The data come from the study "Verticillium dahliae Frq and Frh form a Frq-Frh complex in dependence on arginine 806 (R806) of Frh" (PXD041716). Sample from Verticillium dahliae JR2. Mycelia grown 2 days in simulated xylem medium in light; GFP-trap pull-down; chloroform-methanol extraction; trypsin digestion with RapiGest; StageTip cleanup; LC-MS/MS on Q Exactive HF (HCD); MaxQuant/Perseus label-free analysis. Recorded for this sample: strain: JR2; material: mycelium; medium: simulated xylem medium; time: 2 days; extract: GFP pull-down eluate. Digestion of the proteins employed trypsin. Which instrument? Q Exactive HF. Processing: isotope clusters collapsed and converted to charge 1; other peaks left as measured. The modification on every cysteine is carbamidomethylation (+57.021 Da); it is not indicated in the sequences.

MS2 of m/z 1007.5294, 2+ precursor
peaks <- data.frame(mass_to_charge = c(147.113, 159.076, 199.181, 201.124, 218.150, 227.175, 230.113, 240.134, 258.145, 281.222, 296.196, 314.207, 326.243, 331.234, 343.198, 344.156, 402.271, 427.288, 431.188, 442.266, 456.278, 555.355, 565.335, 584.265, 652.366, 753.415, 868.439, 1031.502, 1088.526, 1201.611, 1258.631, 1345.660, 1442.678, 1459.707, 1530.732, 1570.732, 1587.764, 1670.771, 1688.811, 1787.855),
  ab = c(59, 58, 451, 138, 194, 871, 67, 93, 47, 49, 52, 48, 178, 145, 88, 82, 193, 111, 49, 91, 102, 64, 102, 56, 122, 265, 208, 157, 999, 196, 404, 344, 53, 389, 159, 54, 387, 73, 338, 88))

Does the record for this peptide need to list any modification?
No reportable modification.

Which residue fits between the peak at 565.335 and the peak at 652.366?
The difference is 87.031, which corresponds to serine (S), residue mass 87.032.

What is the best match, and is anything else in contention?
ILVTGANSGIGYDTSYALAK
Conf.: confident
Lower-ranked matches: none

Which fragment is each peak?
1088.53 is y10, 227.18 is b2, 199.18 is a2, 1258.63 is y12, 1459.71 is y14, 1587.76 is y16, 1345.66 is y13, 1688.81 is y17, 753.42 is y7, 868.44 is y8, 1201.61 is y11, 218.15 is y2, 402.27 is y4, 326.24 is b3, 1530.73 is y15, 1031.50 is y9, 331.23 is y3, 201.12 is y2-NH3, 652.37 is y6, 427.29 is b4, 565.34 is y5, 240.13 is int. VTG-H2O, 344.16 is int. TGAN, 230.11 is int. TGA, 555.36 is b6, 147.11 is y1, 159.08 is int. TG, 1570.73 is y16-NH3, 1442.68 is y14-NH3, 314.21 is y3-NH3, 258.15 is int. VTG

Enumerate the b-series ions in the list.
b2, b3, b4 and b6.

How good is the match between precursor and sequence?
Theory gives m/z 1007.5282; the error is then +1.2 ppm.